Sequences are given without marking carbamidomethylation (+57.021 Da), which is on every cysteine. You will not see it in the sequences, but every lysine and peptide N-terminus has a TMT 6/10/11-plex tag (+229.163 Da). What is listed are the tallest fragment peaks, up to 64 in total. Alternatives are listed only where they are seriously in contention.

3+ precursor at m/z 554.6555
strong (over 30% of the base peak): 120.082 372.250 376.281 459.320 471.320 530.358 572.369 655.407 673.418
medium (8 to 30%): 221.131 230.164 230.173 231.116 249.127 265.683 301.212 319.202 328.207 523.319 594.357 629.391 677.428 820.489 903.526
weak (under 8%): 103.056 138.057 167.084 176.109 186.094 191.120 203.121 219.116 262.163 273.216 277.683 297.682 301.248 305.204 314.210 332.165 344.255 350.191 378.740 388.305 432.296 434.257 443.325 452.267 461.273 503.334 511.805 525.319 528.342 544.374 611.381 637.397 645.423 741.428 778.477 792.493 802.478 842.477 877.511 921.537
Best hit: AAVTTFTFAM[Oxidation]K (99%)
PTMs: oxidation on M10
Calculated monoisotopic mass: 1660.9264 Da
Precursor error: +11.0 ppm
Matched intensity: 87%
Bonds covered: 10 of 10
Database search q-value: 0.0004
Organism: Desulfitobacterium hafniense
Peaks accounted for:
mz,ion
120.082,imm. F
191.120,int FA-CO
219.116,int FA
221.131,int TF-CO
230.164,y2-CH4SO²⁺
230.173,whole tag
231.116,int TF-H2O
249.127,int TF
262.163,y2²⁺
265.683,y3-CH4SO²⁺
273.216,a1
297.682,y3²⁺
301.212,b1
344.255,a2
372.250,b2
376.281,y1
443.325,a3
459.320,y2-CH4SO
471.320,b3
523.319,y2
530.358,y3-CH4SO
544.374,a4
572.369,b4
594.357,y3
645.423,a5
655.407,b5-H2O
673.418,b5
677.428,y4-CH4SO
741.428,y4
778.477,y5-CH4SO
792.493,a6
802.478,b6-H2O
820.489,b6
842.477,y5
903.526,b7-H2O
921.537,b7

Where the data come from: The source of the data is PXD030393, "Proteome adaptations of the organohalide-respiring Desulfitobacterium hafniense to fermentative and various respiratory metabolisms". Biological source: Desulfitobacterium hafniense DCB-2. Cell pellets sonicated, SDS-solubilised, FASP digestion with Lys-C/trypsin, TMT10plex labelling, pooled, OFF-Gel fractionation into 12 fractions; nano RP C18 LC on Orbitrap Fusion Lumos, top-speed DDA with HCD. Experimental condition: strain: DCB-2; material: cells; extract: OFF-Gel peptide fraction; fraction: 12. The digesting enzyme was trypsin. Data were collected with HCD fragmentation on Orbitrap Fusion Lumos.